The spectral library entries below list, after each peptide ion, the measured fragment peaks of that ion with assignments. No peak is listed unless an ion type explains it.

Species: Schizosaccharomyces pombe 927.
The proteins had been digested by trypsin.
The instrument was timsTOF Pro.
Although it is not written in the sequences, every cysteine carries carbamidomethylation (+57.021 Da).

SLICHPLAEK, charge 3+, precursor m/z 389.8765
258.144 15 y2-H2O
296.198 8 b3-H2O
314.207 15 b3
347.191 56 y3
411.222 12 b7 2+
460.275 24 y4
508.233 14 internal-ICHP
557.328 100 y5
676.370 14 y6-H2O
694.386 41 y6
Confidence in the match: 0.99

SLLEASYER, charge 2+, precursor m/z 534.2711
287.133 4 y2-NH3
425.205 2 y7-H2O 2+
443.251 2 b4
450.196 6 y3-NH3
451.185 2 internal-EASY
467.225 7 y3
554.256 29 y4
607.281 4 y5-H2O
608.274 7 y5-NH3
625.294 100 y5
736.329 12 y6-H2O
754.337 96 y6
867.422 91 y7
Confidence in the match: 0.99

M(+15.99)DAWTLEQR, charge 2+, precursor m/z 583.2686
263.066 6 b2
270.111 4 b3-CH4SO
303.173 5 y2
306.115 4 a3
334.103 25 b3
432.221 15 y3
501.228 3 y8-NH3 2+
520.184 5 b4
545.305 41 y4
629.331 6 y5-NH3
646.350 100 y5
815.408 5 y6-NH3
832.432 78 y6
903.471 22 y7
1018.498 11 y8
Confidence in the match: 0.99

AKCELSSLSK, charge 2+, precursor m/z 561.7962
234.141 11 y2
360.168 16 b3
434.263 10 y4
521.288 14 y5
553.289 13 parent-NH3 2+
602.293 7 b5
634.379 56 y6
758.351 15 b7-H2O
763.422 45 y7
776.362 12 b7
905.449 8 y8-H2O
923.449 100 y8
1051.542 54 y9
Confidence in the match: 0.99

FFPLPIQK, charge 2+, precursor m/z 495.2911
258.148 10 y2-NH3
267.150 2 a2
275.170 8 y2
295.146 3 b2
339.202 20 internal-PIQ
388.255 4 y3
421.278 6 internal-PLPI
485.308 100 y4
549.336 5 internal-PLPIQ
598.392 13 y5
695.445 54 y6
842.509 6 y7
Confidence in the match: 0.99

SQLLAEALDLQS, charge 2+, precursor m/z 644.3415
216.097 20 b2
329.180 69 b3
385.204 53 internal-LAEA
424.254 12 b4-H2O
442.260 29 b4
495.291 12 b5-H2O
513.301 63 b5
575.305 29 y5
624.329 43 b6-H2O
642.342 87 b6
685.388 12 a7
713.384 100 b7
826.467 66 b8
924.464 16 b9-NH3
941.490 14 b9
Confidence in the match: 0.99